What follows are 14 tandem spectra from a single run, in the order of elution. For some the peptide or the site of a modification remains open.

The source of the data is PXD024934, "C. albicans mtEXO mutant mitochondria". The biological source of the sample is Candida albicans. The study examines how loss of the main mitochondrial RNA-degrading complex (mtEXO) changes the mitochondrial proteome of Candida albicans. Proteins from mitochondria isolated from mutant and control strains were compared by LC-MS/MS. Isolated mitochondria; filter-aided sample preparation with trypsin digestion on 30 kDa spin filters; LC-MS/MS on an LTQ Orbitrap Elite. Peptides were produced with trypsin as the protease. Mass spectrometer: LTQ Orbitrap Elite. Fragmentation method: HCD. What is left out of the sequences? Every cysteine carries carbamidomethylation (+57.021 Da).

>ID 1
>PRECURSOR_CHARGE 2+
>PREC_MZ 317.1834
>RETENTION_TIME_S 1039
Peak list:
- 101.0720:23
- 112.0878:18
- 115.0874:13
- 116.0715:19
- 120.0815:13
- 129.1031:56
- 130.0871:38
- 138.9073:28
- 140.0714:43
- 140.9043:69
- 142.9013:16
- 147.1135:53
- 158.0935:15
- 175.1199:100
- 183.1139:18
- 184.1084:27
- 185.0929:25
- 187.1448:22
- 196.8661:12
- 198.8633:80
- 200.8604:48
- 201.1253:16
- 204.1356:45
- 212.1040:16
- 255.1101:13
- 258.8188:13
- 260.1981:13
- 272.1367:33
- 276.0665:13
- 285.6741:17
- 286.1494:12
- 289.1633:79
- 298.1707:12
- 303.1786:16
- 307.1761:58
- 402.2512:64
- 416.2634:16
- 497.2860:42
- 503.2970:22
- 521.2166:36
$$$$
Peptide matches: not identified

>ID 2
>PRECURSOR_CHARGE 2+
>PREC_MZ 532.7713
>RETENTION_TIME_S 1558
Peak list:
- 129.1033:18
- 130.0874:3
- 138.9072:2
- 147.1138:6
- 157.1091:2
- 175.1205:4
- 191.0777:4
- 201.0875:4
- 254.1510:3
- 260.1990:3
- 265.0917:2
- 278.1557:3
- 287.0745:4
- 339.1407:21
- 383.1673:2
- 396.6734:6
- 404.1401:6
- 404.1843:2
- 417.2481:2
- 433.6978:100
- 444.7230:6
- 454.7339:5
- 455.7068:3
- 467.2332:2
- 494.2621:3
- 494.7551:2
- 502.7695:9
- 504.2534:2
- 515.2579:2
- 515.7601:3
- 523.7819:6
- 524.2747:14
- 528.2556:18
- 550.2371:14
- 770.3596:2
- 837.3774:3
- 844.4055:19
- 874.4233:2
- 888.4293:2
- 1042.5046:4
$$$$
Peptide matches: {"VKTEDVDMK": "65%"}
Ions assigned:
m/z 129.10: y1-H2O+
m/z 130.09: y1-NH3+
m/z 147.11: y1+
m/z 278.16: y2+
m/z 770.36: b7-NH3+
m/z 837.38: y7+

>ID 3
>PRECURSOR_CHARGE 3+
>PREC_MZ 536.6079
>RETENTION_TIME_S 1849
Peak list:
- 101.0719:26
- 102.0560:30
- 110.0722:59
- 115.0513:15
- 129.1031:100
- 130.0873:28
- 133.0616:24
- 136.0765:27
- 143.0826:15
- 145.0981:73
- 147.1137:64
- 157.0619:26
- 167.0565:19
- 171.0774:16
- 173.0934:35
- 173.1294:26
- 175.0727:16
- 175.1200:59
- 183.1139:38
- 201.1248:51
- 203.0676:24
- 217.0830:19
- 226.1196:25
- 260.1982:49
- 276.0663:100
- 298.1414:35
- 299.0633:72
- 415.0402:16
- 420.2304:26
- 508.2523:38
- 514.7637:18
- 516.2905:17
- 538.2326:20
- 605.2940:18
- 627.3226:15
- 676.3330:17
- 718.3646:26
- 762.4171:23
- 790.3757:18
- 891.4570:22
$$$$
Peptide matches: unknown

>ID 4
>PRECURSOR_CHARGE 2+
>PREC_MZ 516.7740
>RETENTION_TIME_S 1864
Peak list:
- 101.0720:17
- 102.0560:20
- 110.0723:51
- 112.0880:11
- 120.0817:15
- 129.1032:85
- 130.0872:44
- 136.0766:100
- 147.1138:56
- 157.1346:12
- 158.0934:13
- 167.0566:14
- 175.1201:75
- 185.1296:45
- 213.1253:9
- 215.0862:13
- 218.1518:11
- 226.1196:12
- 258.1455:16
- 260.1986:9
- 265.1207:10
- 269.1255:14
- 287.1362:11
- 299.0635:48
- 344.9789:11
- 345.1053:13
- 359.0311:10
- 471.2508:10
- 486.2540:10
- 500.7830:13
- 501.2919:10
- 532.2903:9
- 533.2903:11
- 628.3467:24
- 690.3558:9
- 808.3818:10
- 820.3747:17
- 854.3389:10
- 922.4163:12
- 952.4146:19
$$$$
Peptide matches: {"VDKEWVEK": "55%"}
Ions assigned:
m/z 102.06: imm. E
m/z 129.10: y1-H2O+
m/z 130.09: y1-NH3+
m/z 147.11: y1+
m/z 258.15: y2-H2O+
m/z 690.36: y5+

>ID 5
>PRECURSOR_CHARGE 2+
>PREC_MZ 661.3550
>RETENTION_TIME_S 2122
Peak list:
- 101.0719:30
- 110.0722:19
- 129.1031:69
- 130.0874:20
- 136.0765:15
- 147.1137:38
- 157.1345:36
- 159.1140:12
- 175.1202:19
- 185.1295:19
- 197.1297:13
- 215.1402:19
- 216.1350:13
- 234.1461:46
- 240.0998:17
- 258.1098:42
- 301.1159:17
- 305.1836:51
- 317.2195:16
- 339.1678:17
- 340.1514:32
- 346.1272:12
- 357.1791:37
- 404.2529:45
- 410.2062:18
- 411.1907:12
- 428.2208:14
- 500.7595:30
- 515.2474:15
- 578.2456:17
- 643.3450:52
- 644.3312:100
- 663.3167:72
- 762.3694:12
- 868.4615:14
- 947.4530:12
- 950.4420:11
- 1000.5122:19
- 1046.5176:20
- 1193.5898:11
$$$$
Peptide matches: {"KSTSESAATSKPK": "75%"}
Ions assigned:
m/z 129.10: y1-H2O+
m/z 130.09: y1-NH3+
m/z 147.11: y1+
m/z 216.14: b2+
m/z 515.25: b5-H2O+
m/z 762.37: b8+
m/z 950.44: b10+
m/z 1193.59: y12+

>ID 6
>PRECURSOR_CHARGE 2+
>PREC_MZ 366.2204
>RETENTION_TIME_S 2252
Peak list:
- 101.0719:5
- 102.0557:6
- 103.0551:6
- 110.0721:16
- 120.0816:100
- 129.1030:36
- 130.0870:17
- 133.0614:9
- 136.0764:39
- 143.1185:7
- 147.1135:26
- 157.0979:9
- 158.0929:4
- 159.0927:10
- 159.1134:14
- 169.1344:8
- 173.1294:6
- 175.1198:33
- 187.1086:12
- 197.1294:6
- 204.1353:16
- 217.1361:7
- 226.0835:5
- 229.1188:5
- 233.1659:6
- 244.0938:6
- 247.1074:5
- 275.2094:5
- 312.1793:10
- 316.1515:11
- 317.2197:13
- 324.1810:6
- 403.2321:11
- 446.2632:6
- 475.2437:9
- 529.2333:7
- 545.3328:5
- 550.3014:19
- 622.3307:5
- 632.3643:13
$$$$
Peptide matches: {"VSVEIGK": "95%"}
Ions assigned:
m/z 102.06: imm. E
m/z 129.10: y1-H2O+
m/z 130.09: y1-NH3+
m/z 147.11: y1+
m/z 159.11: a2+
m/z 187.11: b2+
m/z 204.14: y2+
m/z 316.15: int. SVE
m/z 317.22: y3+
m/z 446.26: y4+
m/z 545.33: y5+
m/z 632.36: y6+

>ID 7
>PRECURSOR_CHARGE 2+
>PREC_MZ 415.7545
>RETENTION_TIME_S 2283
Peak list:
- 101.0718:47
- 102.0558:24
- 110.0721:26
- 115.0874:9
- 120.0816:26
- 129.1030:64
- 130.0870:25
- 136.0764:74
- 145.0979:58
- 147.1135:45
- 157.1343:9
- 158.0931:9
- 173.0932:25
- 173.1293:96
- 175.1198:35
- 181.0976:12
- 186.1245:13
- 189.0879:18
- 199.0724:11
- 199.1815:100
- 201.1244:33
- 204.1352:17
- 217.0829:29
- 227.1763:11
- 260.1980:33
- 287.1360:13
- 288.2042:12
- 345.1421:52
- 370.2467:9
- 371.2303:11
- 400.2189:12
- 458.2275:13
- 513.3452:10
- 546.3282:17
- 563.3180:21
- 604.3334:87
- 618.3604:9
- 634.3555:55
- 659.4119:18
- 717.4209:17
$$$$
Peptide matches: {"LISEQIK": "50%", "LISEQLK": "25%"}
The sequence fits with Ile and with Leu.
Ions assigned (first sequence):
m/z 101.07: imm. Q
m/z 102.06: imm. E
m/z 129.10: y1-H2O+
m/z 130.09: y1-NH3+
m/z 147.11: y1+
m/z 199.18: a2+
m/z 227.18: b2+
m/z 260.20: y2+
m/z 345.14: int. SEQ
m/z 370.25: y3-H2O+
m/z 371.23: y3-NH3+
m/z 458.23: int. ISEQ
m/z 604.33: y5+
m/z 717.42: y6+

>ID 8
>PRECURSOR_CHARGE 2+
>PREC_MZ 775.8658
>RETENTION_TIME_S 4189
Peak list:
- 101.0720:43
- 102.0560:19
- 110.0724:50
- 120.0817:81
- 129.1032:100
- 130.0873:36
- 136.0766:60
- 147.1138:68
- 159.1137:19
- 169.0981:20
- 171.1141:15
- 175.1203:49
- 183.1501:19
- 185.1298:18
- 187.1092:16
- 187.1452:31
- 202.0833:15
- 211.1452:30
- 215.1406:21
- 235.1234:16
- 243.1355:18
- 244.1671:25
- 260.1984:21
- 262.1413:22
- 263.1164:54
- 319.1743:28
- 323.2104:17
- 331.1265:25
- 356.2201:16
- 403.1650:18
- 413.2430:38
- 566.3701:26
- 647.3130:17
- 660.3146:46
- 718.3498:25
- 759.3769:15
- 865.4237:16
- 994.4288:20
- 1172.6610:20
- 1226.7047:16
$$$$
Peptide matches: {"SDQLLHEESMSFK": "40%"}
Ions assigned:
m/z 101.07: imm. Q
m/z 102.06: imm. E
m/z 110.07: imm. H
m/z 120.08: imm. F
m/z 129.10: y1-H2O+
m/z 130.09: y1-NH3+
m/z 147.11: y1+
m/z 331.13: b3+
m/z 994.43: y8+

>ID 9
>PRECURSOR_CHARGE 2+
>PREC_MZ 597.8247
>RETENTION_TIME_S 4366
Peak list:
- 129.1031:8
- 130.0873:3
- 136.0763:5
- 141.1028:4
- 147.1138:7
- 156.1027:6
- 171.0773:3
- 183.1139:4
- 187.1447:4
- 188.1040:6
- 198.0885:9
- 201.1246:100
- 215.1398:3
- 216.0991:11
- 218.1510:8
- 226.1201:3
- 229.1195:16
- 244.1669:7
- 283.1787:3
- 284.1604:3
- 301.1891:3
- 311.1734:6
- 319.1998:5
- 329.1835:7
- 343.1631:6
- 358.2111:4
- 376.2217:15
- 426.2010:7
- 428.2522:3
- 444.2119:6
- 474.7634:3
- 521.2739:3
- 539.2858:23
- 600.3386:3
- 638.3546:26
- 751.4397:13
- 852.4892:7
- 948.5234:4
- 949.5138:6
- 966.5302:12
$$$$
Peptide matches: {"DINTFAMRVK": "55%"}
Ions assigned:
m/z 129.10: y1-H2O+
m/z 130.09: y1-NH3+
m/z 147.11: y1+
m/z 188.10: int. NT-CO
m/z 198.09: int. NT-H2O
m/z 201.12: a2+
m/z 216.10: int. NT
m/z 229.12: b2+
m/z 311.17: int. INT-H2O
m/z 329.18: int. INT
m/z 343.16: b3+
m/z 376.22: y6++
m/z 426.20: b4-H2O+
m/z 444.21: b4+
m/z 474.76: y8-H2O++
m/z 751.44: y6+
m/z 852.49: y7+
m/z 948.52: y8-H2O+
m/z 949.51: y8-NH3+
m/z 966.53: y8+

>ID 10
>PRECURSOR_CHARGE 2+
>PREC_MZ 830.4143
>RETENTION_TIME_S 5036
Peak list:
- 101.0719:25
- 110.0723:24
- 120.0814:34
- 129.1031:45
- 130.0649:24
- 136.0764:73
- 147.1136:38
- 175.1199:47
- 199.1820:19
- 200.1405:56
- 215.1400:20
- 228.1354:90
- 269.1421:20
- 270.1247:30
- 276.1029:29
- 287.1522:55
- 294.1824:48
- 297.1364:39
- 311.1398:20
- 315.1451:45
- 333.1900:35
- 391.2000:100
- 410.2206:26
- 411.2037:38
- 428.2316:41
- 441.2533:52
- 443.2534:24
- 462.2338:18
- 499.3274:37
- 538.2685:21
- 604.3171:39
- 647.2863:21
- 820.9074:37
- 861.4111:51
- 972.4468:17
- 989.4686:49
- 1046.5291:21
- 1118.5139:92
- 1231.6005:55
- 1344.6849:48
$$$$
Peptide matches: not identified
Seems to contain ions of: QWLIEQGENVEGTR, charge 2, m/z 829.91; its peaks: y1+ 175.12, b2+ 315.15, y3+ 333.19, b3+ 428.23, y4+ 462.23, y8+ 861.41, y9+ 989.47, y10+ 1118.51

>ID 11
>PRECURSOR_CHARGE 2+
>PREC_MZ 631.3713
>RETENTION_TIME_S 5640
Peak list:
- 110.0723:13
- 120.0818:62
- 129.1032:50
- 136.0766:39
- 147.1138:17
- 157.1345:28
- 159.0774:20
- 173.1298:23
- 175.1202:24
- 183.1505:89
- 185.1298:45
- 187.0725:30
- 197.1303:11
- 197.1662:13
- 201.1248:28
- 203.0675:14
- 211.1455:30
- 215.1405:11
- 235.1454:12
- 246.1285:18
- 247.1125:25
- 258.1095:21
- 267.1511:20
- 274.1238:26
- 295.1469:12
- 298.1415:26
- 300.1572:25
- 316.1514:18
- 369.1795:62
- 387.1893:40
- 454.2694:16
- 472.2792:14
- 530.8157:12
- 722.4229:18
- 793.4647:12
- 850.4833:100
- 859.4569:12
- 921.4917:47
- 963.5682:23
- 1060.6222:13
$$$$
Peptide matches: {"LSPIGATVYLAR with an M+1 precursor": "85%"}
Ions assigned:
m/z 136.08: imm. Y
m/z 173.13: a2+
m/z 175.12: y1+
m/z 201.12: b2+
m/z 530.82: y10++
m/z 722.42: y6+
m/z 793.46: y7+
m/z 850.48: y8+
m/z 963.57: y9+
m/z 1060.62: y10+

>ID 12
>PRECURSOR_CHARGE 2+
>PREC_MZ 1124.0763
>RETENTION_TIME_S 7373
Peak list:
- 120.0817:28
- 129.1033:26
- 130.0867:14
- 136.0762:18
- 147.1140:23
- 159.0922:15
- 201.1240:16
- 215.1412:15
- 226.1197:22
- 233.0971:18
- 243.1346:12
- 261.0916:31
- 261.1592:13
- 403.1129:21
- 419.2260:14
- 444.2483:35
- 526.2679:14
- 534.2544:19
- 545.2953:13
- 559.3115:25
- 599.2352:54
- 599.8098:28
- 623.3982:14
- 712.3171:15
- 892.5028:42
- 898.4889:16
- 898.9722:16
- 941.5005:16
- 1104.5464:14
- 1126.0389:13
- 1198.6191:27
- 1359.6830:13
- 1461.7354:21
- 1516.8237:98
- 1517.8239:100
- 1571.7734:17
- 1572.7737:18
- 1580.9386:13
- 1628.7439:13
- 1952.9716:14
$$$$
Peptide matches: no reliable match

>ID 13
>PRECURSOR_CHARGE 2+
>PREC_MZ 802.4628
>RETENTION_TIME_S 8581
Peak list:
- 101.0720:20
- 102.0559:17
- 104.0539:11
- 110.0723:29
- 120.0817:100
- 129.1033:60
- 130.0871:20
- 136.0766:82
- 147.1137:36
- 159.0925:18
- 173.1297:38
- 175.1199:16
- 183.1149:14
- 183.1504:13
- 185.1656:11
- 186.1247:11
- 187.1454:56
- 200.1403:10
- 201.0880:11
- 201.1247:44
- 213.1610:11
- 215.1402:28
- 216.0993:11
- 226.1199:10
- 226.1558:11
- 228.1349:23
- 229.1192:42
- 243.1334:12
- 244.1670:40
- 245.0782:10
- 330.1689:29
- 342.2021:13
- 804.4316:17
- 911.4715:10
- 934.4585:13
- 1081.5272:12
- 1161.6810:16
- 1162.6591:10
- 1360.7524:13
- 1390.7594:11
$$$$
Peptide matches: unknown

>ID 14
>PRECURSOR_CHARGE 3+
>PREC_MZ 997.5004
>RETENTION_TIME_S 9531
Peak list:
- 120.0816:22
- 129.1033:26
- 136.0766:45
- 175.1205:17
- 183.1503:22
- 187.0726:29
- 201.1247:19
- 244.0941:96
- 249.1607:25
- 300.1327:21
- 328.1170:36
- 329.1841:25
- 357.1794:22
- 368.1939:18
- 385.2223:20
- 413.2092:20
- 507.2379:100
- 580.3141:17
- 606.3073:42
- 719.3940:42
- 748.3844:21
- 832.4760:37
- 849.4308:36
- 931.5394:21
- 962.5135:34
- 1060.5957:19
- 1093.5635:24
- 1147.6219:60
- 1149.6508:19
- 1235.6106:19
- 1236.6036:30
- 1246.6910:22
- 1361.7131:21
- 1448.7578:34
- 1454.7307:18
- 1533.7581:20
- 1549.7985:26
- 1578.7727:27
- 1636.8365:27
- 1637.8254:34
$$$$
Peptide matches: no reliable match
Seems to contain ions of: DAGLSTSDVSEVILVGGMSR, charge 2, m/z 997.00; its peaks: y1+ 175.12, b2+ 187.07, b3+ 244.09, b4+ 357.18, y5+ 507.24, y6+ 606.31, y8+ 832.48, y9+ 931.54, y13+ 1361.71, y15+ 1549.80